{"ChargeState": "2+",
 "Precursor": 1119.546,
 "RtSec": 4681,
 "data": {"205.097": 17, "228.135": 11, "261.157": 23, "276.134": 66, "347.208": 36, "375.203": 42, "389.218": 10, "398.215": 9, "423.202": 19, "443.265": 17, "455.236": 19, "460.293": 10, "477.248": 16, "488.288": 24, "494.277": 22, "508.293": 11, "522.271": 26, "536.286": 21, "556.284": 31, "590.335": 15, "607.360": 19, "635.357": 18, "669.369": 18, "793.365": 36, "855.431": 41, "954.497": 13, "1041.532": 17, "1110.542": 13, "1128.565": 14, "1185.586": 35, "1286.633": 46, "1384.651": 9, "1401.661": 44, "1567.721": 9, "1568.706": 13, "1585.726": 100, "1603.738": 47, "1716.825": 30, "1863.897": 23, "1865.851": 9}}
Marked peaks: 1585.73 -> y(15)-H2O | 276.13 -> b(3) | 1603.74 -> y(15) | 1286.63 -> y(13) | 1401.66 -> y(14) | 375.20 -> b(4) | 855.43 -> y(8) | 347.21 -> a(4) | 793.37 -> y(15)-H2O++ | 1185.59 -> y(12) | 556.28 -> y(5) | 1716.83 -> y(16) | 522.27 -> b(5) | 1863.90 -> y(17) | 261.16 -> y(2) | 494.28 -> a(5) | 455.24 -> y(4) | 607.36 -> a(6) | 669.37 -> y(6) | 635.36 -> b(6) | 1041.53 -> y(10) | 205.10 -> b(2) | 1128.57 -> y(11) | 954.50 -> y(9) | 228.14 -> int(GAV) | 398.22 -> y(3)
First choice: FGAVFLW[Oxidation]DTGSSVGEITGHNK
Assignment confidence: probable
Mods: oxidation on W7; Calculated mass: 2237.0753 Da; Bonds covered: 17 of 20; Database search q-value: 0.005; Source protein: WD repeat-containing protein 1 (Wdr1, O88342); Organism: Mus musculus; Measured neutral mass: 2237.077 Da

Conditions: Origin (species): Mus musculus. Sample conditions: strain: C57BL/6; material: jejunum enterocytes. Protease: trypsin. Method used for fragmentation: HCD.